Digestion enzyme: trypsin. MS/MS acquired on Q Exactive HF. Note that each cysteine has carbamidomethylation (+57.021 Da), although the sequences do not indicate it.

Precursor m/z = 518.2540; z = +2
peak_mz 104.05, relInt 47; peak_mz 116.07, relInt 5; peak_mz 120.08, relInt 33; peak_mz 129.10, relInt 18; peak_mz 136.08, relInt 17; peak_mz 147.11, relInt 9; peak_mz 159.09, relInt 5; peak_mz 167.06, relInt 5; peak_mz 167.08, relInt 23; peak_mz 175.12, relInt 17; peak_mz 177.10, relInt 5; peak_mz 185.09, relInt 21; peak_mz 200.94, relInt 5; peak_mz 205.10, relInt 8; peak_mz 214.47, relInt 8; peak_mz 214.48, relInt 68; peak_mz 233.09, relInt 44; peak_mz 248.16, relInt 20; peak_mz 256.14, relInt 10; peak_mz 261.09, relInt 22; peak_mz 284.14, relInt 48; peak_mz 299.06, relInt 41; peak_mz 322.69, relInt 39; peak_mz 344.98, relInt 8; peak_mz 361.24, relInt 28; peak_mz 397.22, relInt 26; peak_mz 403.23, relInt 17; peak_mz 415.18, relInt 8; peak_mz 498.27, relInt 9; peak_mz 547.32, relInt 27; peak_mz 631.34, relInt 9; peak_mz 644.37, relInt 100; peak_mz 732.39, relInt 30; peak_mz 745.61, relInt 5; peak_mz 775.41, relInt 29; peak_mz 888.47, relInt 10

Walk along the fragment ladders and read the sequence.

For precursor m/z 518.2540 and charge 2+: neutral mass 1034.493 Da.

From the C-terminus, the y series, with water plus one proton (19.018) as its origin:
y1 147.11: +128.09 = K
y2 248.16: +101.05 = T
y3 361.24: +113.08 = L/I
y4 547.32: +186.08 = W
y5 644.37: +97.05 = P
y6 775.41: +131.04 = M
From the last y ion to the intact peptide (MH+): 260.09 = a gap, perhaps E + M

Reading, N- to C-terminus: [gap 260.09]MPWLTK (unresolved stretches are given as masses). L = Leu or Ile.

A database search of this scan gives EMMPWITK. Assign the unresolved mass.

EM weighs 260.083, for the gap of 260.09.
Its calculated mass is 1034.493 Da, and the precursor gives 1034.493.

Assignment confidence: 99%
Fragment annotation: 104.05 = immonium M; 129.10 = y1-H2O; 147.11 = y1; 159.09 = immonium W; 233.09 = a2; 248.16 = y2; 256.14 = int(PW-CO); 261.09 = b2; 284.14 = int(PW); 322.69 = y5(2+); 361.24 = y3; 397.22 = int(PWI); 415.18 = int(MPW); 498.27 = int(PWIT); 547.32 = y4; 644.37 = y5; 775.41 = y6